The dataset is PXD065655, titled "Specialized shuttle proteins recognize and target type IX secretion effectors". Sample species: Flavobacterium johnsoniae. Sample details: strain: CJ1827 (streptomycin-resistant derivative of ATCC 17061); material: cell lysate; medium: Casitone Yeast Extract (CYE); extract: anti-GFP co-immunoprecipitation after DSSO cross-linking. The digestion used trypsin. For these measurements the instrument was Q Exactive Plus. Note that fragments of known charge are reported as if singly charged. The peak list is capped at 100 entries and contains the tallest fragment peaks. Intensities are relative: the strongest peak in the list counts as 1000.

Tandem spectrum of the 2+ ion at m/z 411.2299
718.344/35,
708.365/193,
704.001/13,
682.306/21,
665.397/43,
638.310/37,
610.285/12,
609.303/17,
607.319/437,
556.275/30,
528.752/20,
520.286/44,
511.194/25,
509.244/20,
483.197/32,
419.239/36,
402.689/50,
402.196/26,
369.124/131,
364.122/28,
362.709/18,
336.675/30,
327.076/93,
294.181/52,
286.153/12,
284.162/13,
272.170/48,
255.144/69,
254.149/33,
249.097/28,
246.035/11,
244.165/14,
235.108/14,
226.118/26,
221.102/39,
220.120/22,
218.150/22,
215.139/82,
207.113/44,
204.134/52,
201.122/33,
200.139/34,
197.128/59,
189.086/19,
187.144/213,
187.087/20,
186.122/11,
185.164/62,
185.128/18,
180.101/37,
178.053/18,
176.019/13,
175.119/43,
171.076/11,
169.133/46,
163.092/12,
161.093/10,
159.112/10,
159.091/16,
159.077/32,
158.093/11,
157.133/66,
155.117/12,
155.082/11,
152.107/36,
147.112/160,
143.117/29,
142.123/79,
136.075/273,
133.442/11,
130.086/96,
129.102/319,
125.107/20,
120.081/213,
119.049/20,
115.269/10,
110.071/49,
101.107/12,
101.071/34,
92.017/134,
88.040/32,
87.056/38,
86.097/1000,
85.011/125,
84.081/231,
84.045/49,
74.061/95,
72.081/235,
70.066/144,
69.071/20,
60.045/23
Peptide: LTSTFPR, 99%
Mods: none
Molecular formula: C37H60N10O11
Monoisotopic mass: 820.4443 Da
Precursor error: +1.1 ppm
Matched intensity: 44%
Cleavages seen: 6 of 6
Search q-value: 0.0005
Measured neutral mass: 820.445 Da
Order taken from the database: none
Interpreted peaks: 60.045: imm S; 70.066: imm P; 74.061: imm T; 86.097: imm L/I; 120.081: imm F; 158.093: y1-NH3; 161.093: internal TS-CO; 171.076: internal TS-H2O; 175.119: y1; 187.144: a2; 189.086: internal TS; 197.128: b2-H2O; 215.139: b2; 255.144: y2-NH3; 272.170: y2; 284.162: b3-H2O; 419.239: y3; 520.286: y4; 607.319: y5; 708.365: y6